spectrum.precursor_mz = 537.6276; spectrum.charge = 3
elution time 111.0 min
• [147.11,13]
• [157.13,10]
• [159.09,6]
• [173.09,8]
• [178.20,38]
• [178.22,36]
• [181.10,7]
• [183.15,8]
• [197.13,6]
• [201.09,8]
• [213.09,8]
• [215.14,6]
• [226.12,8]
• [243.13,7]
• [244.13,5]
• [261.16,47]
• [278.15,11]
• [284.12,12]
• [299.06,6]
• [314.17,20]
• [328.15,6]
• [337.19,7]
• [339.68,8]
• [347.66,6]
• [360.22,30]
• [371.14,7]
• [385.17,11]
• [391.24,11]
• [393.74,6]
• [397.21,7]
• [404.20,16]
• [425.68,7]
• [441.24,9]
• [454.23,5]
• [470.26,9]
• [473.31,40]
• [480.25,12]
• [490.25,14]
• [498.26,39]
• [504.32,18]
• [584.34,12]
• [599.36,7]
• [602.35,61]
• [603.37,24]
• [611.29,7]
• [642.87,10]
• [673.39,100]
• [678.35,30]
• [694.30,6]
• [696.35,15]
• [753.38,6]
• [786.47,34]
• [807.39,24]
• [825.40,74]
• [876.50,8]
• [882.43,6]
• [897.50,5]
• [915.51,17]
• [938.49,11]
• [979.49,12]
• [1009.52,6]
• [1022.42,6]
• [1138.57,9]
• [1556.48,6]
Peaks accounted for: y1+ +K 147.11 | y2+ +N 261.16 | y3+ +V 360.22 | y4+ +L 473.31 | y5+ +E 602.35 | y6+ +A 673.39 | y6++ 337.19 | y7+ +L 786.47 | y7++ 393.74 | y8+ +E 915.51 | b4+ 397.21 | b5+ +T 498.26 | b7+ +PT 696.35 | b8+ +E 825.40 | b9+ +L 938.49 | b10+ +A 1009.52 | b11+ +E 1138.57 | y2-NH3+ 244.13 | y5-H2O+ 584.34 | y8-H2O+ 897.50 | b5-H2O+ 480.25 | b7-H2O+ 678.35 | b8-H2O+ 807.39 | a2+ 183.15 | a5+ 470.26 | AT internal 173.09 | AE internal 201.09 | PD internal 213.09 | EL-CO internal 215.14 | EL internal 243.13 | PDA internal 284.12 | ELA internal 314.17 | PTE internal 328.15 | PDAT internal 385.17 | PTEL internal 441.24
Sequences that fit:
#1 LPDATPTELAELVNK, probability 98%
Modified residues: none | Bond coverage: 10 of 14 | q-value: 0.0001 | Protein: Vitamin D-binding protein (GC, F6WR51) | Position in protein: 446-460 | Species: Macaca mulatta | Neutral mass: 1609.861 Da | Residues the ladder does not order: L1-A4, P6-T7

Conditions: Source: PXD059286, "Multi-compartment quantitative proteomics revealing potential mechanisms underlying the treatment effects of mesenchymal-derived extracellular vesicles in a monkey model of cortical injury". The specimen is from Macaca mulatta. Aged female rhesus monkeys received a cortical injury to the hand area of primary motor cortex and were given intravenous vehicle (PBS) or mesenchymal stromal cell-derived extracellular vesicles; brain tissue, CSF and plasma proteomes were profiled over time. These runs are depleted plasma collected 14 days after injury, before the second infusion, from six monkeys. Experimental condition: material: depleted plasma; health: cortical injury of primary motor cortex; time: 14 days after injury (before second infusion). The proteins had been digested by trypsin. Recorded with HCD fragmentation (instrument: Orbitrap Fusion Lumos).